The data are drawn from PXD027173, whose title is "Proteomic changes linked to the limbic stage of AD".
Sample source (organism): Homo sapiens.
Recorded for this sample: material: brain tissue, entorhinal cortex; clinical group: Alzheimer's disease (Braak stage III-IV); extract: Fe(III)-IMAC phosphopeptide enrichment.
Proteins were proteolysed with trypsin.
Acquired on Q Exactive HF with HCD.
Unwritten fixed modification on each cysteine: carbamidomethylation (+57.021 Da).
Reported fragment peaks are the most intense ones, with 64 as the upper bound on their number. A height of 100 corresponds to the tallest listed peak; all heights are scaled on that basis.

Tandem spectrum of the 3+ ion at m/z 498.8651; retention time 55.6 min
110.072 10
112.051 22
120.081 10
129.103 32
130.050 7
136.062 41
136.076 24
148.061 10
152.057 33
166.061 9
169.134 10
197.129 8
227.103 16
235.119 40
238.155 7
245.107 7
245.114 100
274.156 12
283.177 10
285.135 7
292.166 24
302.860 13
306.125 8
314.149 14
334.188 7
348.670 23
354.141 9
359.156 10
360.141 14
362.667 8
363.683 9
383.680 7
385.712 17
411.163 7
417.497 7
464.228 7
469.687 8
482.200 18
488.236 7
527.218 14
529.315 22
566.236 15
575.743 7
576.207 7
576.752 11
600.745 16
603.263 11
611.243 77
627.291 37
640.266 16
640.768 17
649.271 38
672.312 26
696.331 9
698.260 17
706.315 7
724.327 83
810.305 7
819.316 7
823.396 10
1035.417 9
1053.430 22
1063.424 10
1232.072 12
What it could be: {"VPHFS[Phospho]DEDKDPE": "secure"}
PTMs: phosphorylation on S5 | Precursor mass error: +1.5 ppm | Bonds covered: 8 of 11 | Protein's organism: Homo sapiens | Precursor neutral mass: 1493.573 Da | Residues whose order the peaks leave open: F4-E7
Fragment assignments:
110.072 10 imm. H
112.051 22 ?
120.081 10 imm. F
129.103 32 ?
130.050 7 y1-H2O
136.062 41 ?
136.076 24 ?
148.061 10 y1
152.057 33 ?
166.061 9 ?
169.134 10 a2
197.129 8 b2
227.103 16 y2-H2O
235.119 40 ?
238.155 7 ?
245.107 7 ?
245.114 100 y2
274.156 12 ?
283.177 10 ?
285.135 7 ?
292.166 24 ?
302.860 13 ?
306.125 8 ?
314.149 14 ?
334.188 7 b3
348.670 23 ?
354.141 9 ?
359.156 10 internal DKD
360.141 14 y3
362.667 8 ?
363.683 9 ?
383.680 7 ?
385.712 17 ?
411.163 7 ?
417.497 7 ?
464.228 7 ?
469.687 8 ?
482.200 18 ?
488.236 7 y4
527.218 14 ?
529.315 22 ?
566.236 15 ?
575.743 7 ?
576.207 7 ?
576.752 11 b10-H3PO4^2+
600.745 16 y10-H3PO4^2+
603.263 11 y5
611.243 77 ?
627.291 37 ?
640.266 16 ?
640.768 17 ?
649.271 38 y11-H3PO4^2+
672.312 26 ?
696.331 9 ?
698.260 17 y11^2+
706.315 7 ?
724.327 83 ?
810.305 7 ?
819.316 7 ?
823.396 10 ?
1035.417 9 ?
1053.430 22 ?
1063.424 10 y9-H3PO4
1232.072 12 ?